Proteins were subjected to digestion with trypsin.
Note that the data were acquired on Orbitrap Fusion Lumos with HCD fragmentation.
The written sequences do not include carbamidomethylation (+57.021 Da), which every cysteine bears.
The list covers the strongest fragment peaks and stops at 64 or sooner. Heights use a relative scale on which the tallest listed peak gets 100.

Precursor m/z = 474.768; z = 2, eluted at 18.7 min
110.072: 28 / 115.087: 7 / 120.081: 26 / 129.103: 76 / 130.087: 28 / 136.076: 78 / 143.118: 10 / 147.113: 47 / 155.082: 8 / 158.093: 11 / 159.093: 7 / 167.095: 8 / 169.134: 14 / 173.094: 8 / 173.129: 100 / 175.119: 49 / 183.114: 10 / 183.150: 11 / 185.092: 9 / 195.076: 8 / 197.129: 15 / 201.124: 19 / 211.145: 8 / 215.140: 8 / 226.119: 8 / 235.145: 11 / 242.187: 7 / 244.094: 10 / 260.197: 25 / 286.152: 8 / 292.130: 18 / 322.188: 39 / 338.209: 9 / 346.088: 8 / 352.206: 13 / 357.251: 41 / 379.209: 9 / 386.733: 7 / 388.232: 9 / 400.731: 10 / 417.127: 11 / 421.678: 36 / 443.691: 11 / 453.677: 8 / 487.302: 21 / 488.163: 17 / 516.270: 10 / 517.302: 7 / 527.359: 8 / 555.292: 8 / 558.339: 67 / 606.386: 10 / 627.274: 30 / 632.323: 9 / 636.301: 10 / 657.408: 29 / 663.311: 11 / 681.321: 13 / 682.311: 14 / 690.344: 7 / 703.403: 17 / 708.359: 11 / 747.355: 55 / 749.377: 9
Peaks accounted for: Y immonium at 136.076; y1-NH3 at 158.093; y1 at 175.119; b3 at 292.130; y3 at 388.232; y4 at 487.302; y5 at 558.339; y6 at 657.408
Putative peptide: GAYVAVVNR, secure
Modifications: none
Molecular formula: C42H69N13O12
Bonds covered: 5 of 8
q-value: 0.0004
Measured neutral mass: 947.521 Da
Order taken from the database: G1-Y3, V7-N8